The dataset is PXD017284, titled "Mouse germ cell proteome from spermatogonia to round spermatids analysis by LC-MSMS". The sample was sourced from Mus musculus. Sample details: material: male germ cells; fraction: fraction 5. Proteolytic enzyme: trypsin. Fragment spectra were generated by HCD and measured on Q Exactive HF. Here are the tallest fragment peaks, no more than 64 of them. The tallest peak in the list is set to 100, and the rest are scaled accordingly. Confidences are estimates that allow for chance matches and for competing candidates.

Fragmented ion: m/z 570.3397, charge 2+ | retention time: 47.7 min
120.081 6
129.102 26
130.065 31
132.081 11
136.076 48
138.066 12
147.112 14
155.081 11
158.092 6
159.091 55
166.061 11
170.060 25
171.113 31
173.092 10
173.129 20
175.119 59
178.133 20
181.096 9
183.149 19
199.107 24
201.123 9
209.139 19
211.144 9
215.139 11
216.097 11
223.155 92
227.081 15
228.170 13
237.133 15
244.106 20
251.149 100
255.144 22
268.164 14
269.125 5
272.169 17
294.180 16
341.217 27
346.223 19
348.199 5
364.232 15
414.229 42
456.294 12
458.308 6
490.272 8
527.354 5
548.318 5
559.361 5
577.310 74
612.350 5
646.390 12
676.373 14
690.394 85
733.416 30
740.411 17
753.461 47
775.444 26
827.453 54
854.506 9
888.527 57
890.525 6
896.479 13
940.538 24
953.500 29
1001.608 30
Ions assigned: [(175.12, "y1+ +R"), (272.17, "y2+ +P"), (456.29, "y4+ +LA"), (753.46, "y7+ +PTV"), (854.51, "y8+ +T"), (173.09, "b2+ +AT"), (158.09, "y1-NH3+"), (255.14, "y2-NH3+"), (155.08, "b2-H2O+"), (268.16, "b3-H2O+")]
Peptide call: ATLTPTVLAPR - fairly high
Mods: none; Matched intensity: 14%; Backbone bonds with an ion: 6 of 10; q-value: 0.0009; From protein: TATA-box binding protein associated factor 4 (Taf4, E9QAP7); Location: 383-393; Species: Mus musculus; Precursor neutral mass: 1138.665 Da
Probably co-isolated: HLIVQYLPR, charge 2, m/z 569.84; its peaks: b2+ 251.15, b3+ 364.23, y4+ 548.32, y5+ 676.37, y6+ 775.44, y7+ 888.53, y8+ 1001.61